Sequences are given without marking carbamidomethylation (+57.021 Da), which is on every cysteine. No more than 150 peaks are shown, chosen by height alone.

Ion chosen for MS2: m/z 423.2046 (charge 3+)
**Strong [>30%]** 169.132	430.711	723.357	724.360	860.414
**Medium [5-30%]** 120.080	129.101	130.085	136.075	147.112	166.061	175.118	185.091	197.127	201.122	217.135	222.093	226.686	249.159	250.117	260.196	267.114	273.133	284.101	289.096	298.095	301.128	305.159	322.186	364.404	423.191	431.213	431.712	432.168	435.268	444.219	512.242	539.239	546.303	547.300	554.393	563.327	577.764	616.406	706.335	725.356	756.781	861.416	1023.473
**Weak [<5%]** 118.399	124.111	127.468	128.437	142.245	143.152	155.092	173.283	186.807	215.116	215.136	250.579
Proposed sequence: IMYHCQLFR (very high)
Mods: only the fixed ones; Formula: C57H86N16O13S2; Theoretical neutral mass: 1266.6002 Da; Precursor error: -6.5 ppm; Matched intensity: 65%; Cleavages seen: 8 of 8; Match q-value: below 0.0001; Species: Flavobacterium johnsoniae
What each peak is:
723.357: y(5)
430.711: y(6)++
724.360: y(5) iso1
860.414: y(6)
431.213: y(6)++ iso1
301.128: int YH
563.327: y(4)
217.135: a(2)
175.118: y(1)
861.416: y(6) iso1
136.075: immonium Y
512.242: y(7)++
273.133: int YH-CO
322.186: y(2)
120.080: immonium F
298.095: int HC
706.335: y(5)-NH3
577.764: y(8)++
435.268: y(3)
432.168: int MYH
305.159: y(2)-NH3
539.239: int HCQL
1023.473: y(7)
431.712: y(6)++ iso2
546.303: y(4)-NH3
289.096: int CQ

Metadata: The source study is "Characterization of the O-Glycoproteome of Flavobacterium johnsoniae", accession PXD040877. Taxonomy: Flavobacterium johnsoniae UW101. Experimental condition: strain: UW101; material: soluble fraction; extract: SDS-PAGE gel bands, trypsin digest. Protease for the digest: trypsin. Instrument of acquisition: Orbitrap Fusion Lumos.